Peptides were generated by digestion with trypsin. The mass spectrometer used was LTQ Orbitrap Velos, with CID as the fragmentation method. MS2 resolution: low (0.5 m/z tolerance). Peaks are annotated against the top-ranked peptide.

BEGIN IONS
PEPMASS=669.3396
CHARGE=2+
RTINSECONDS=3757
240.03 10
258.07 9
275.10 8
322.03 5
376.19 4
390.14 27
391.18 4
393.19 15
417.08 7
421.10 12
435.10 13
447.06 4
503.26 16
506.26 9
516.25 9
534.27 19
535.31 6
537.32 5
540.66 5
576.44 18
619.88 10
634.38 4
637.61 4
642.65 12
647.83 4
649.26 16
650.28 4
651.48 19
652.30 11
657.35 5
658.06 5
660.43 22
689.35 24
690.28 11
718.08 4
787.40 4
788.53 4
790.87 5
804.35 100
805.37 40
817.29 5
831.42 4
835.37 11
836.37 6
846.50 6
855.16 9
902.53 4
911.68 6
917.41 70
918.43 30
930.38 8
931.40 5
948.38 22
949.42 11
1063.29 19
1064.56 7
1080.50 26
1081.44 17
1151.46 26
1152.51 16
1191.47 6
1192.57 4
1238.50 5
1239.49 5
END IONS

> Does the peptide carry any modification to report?
No, none.

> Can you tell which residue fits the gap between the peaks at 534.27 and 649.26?
Between the peaks lies a gap of 114.99, matching aspartate (D), for which the residue mass is 115.03.

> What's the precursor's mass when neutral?
By the relation M = (m/z − 1.00728) × 2, M is 1336.665 Da.

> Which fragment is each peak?
275.10 (y(2) +QK) | 390.14 (y(3) +D) | 503.26 (y(4) +I) | 689.35 (y(5) +W) | 804.35 (y(6) +D) | 917.41 (y(7) +I) | 1080.50 (y(8) +Y) | 540.66 (y(8)++) | 1151.46 (y(9) +A) | 576.44 (y(9)++) | 1238.50 (y(10) +S) | 619.88 (y(10)++) | 258.07 (b(3) +VSA) | 421.10 (b(4) +Y) | 534.27 (b(5) +I) | 649.26 (b(6) +D) | 835.37 (b(7) +W) | 948.38 (b(8) +I) | 1191.47 (b(10) +DQ) | 787.40 (y(6)-NH3) | 240.03 (b(3)-H2O) | 516.25 (b(5)-H2O) | 817.29 (b(7)-H2O) | 930.38 (b(8)-H2O) | 393.19 (a(4)) | 506.26 (a(5)) | 660.43 (parent-H2O++) | 391.18 (y(3) 13C) | 535.31 (b(5) 13C) | 650.28 (b(6) 13C) | 690.28 (y(5) 13C) | 805.37 (y(6) 13C) | 836.37 (b(7) 13C) | 918.43 (y(7) 13C) | 931.40 (b(8)-H2O 13C) | 949.42 (b(8) 13C) | 1081.44 (y(8) 13C) | 1152.51 (y(9) 13C) | 1192.57 (b(10) 13C)

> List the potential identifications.
VSAYIDWIDQK - high, 99%

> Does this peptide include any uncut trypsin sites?
No missed sites.